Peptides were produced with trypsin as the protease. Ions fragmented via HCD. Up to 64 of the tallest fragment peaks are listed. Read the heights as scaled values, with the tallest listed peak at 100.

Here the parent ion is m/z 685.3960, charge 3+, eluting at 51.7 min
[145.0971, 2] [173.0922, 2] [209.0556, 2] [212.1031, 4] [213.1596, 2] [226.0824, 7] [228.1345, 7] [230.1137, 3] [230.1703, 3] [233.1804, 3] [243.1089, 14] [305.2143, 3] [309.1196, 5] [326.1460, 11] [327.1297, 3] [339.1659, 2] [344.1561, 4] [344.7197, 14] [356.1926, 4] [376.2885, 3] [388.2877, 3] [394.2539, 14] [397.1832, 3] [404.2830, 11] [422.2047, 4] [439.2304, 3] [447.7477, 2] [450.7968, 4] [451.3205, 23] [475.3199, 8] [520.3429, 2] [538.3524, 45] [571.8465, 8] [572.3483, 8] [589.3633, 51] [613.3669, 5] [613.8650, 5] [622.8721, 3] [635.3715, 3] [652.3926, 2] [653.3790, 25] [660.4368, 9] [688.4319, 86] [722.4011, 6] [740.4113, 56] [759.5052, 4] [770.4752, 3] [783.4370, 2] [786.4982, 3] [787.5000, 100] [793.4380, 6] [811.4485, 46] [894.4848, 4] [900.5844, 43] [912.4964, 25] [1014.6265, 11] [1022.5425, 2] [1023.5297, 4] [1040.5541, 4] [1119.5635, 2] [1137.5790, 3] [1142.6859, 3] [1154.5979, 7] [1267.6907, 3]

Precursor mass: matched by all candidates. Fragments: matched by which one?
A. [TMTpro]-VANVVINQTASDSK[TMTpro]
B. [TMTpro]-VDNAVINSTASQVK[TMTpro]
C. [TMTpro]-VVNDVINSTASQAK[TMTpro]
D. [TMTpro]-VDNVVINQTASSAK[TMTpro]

Option A: [TMTpro]-VANVVINQTASDSK[TMTpro]. Matched b and y fragment ions: 17 for A, 2 for B, 2 for C and 2 for D.

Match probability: 99%
Peak identities: 451.3205 [y1], 538.3524 [y2], 653.3790 [y3], 740.4113 [y4], 811.4485 [y5], 912.4964 [y6], 1040.5541 [y7], 1154.5979 [y8], 1267.6907 [y9], 404.2830 [b1], 475.3199 [b2], 589.3633 [b3], 688.4319 [b4], 787.5000 [b5], 900.5844 [b6], 1014.6265 [b7], 1142.6859 [b8], 520.3429 [y2-H2O], 635.3715 [y3-H2O], 722.4011 [y4-H2O], 793.4380 [y5-H2O], 894.4848 [y6-H2O], 447.7477 [y6-H2O(2+)], 1022.5425 [y7-H2O], 1023.5297 [y7-NH3], 1137.5790 [y8-NH3], 770.4752 [b5-NH3], 376.2885 [a1], 660.4368 [a4], 759.5052 [a5], 145.0971 [TA-CO internal], 173.0922 [TA internal], 212.1031 [QT-H2O internal], 213.1596 [VI internal], 228.1345 [IN internal], 230.1137 [QT internal], 243.1089 [NQ internal], 326.1460 [NQT-H2O internal], 344.1561 [NQT internal], 356.1926 [INQ internal], 305.2143 [intact tag]